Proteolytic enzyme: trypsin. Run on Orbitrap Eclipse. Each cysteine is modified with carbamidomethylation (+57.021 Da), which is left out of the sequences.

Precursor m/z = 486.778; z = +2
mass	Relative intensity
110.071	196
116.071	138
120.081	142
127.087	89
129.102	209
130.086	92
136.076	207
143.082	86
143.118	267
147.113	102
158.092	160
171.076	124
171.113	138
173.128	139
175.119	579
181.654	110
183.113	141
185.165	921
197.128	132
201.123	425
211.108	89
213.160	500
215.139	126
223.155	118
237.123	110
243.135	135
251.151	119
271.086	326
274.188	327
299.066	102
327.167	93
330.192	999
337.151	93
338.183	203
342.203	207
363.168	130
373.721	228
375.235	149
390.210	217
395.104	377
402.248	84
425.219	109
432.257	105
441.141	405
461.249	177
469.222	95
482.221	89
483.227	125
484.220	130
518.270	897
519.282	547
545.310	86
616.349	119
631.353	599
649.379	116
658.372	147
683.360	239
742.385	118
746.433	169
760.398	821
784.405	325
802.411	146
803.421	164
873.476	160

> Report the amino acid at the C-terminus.
Arginine (R).

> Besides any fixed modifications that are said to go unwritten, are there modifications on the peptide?
No, none.

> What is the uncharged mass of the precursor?
971.541 Da. Working: subtract the proton mass 1.00728 from the m/z, then multiply by 2.

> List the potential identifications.
VLEIGAGTGR
Certainty: very high, 99%

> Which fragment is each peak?
  175.119 y1
  390.210 y4
  461.249 y5
  518.270 y6
  631.353 y7
  760.398 y8
  873.476 y9
  213.160 b2
  342.203 b3
  158.092 y1-17
  742.385 y8-18
  185.165 a2

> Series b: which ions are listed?
b2 and b3.

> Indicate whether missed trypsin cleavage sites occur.
No site was missed.

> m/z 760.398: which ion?
At m/z 760.398 the ion is y8, which denotes the last 8 residues (EIGAGTGR), charge 1+.